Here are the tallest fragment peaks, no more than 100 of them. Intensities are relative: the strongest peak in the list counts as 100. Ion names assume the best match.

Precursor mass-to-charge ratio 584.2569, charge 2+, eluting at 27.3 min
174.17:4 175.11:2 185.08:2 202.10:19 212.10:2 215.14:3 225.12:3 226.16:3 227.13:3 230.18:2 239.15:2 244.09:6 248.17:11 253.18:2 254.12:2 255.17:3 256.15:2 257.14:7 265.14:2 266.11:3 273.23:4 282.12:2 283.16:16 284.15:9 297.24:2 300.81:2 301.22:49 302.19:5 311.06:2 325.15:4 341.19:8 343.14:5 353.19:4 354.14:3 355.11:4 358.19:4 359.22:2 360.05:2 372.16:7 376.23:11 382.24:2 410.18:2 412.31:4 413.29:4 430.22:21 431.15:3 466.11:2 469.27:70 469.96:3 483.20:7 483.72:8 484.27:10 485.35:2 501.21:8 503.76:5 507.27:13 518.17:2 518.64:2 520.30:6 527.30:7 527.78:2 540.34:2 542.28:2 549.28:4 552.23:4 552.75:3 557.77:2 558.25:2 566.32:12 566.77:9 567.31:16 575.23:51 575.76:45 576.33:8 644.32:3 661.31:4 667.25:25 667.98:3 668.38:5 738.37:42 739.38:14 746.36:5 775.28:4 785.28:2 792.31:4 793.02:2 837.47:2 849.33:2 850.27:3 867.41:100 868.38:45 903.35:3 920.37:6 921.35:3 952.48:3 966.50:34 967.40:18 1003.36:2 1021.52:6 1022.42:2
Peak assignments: 174.17 (a2), 185.08 (b2-NH3), 202.10 (b2), 248.17 (y2), 273.23 (a3), 283.16 (b3-H2O), 301.22 (b3), 358.19 (y3-H2O), 376.23 (y3), 430.22 (b4), 431.15 (b4 iso1), 483.20 (b5-H2O), 483.72 (y8++), 484.27 (b5-NH3), 485.35 (b5-NH3 iso1), 501.21 (b5), 507.27 (y4), 527.30 (y9++), 575.23 (prec-H2O++), 644.32 (b6-NH3), 661.31 (b6), 667.25 (y5), 738.37 (y6), 739.38 (y6 iso1), 775.28 (b7-NH3), 792.31 (b7), 849.33 (y7-H2O), 867.41 (y7), 868.38 (y7 iso1), 903.35 (b8-NH3), 920.37 (b8), 921.35 (b8 iso1), 966.50 (y8), 967.40 (y8 iso1), 1021.52 (b9), 1022.42 (b9 iso1)
Assignment: NSVEAC[+57.0215]MQTK
Confidence: confident, 99%
Modified residues: carbamidomethylation on C6
Elemental formula: C45H78N14O18S2
Precursor error: -5.8 ppm
Intensity explained: 62%
Bonds covered: 9 of 9
Protein: Redoxin domain-containing protein (AB1Y20_017343, A0AB34JK80)
Position in protein: 180-189
Species: Prymnesium parvum
Neutral mass: 1166.499 Da
Stretches of unproven order: none

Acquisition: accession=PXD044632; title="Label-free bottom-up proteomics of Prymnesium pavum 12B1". Sample from Prymnesium parvum. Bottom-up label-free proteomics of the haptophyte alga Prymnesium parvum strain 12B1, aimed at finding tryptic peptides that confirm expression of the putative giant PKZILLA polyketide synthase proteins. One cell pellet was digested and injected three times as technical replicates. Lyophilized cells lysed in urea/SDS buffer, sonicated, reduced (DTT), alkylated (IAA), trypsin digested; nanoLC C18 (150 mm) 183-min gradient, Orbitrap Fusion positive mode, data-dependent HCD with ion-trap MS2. The sample: strain: 12B1; material: lyophilized cell pellet; extract: tryptic peptides (urea/SDS lysate). The digest was prepared with trypsin. Instrument and fragmentation method: Orbitrap Fusion, CID. Fragment m/z values are accurate only to about 0.5.